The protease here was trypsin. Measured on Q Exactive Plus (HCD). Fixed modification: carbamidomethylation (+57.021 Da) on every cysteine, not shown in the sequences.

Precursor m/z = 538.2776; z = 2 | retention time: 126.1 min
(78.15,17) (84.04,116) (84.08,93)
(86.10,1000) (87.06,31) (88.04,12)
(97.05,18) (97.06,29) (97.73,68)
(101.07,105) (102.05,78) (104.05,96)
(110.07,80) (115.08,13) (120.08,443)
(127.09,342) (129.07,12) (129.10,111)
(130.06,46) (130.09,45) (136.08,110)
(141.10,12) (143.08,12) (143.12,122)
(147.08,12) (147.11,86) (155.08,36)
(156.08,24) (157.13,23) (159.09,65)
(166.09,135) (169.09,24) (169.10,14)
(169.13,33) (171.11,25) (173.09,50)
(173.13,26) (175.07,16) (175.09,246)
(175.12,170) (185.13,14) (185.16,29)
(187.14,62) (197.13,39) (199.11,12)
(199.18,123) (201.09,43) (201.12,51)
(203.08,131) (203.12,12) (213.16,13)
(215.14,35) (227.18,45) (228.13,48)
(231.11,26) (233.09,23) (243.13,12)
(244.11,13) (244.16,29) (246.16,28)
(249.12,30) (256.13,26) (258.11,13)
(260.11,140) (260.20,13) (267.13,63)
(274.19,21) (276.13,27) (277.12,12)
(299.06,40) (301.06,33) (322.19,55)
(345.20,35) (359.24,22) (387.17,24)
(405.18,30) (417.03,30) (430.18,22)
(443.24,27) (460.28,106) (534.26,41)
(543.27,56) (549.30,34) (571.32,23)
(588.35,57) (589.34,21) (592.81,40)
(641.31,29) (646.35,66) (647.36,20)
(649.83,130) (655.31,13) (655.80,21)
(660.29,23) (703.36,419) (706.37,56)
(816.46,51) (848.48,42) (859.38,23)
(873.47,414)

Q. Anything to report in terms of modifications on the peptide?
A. No, none.

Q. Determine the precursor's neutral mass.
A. 1074.541 Da = 2 × (m/z − 1.00728).

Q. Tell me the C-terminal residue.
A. Residue: arginine (R).

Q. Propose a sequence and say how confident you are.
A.
1. AMGIGWWVR - 99%

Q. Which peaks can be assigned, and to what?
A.
86.10,imm. L/I
104.05,imm. M
159.09,imm. W
175.09,a(2)
175.12,y(1)
203.08,b(2)
228.13,internal GIG
260.11,b(3)
274.19,y(2)
430.18,internal GWW
443.24,y(3)-NH3
543.27,internal IGWW
646.35,y(4)
703.36,y(5)
816.46,y(6)
873.47,y(7)

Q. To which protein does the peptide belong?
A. DmX-like protein 2 (Dmxl2, Q8BPN8), residues 1631 to 1639.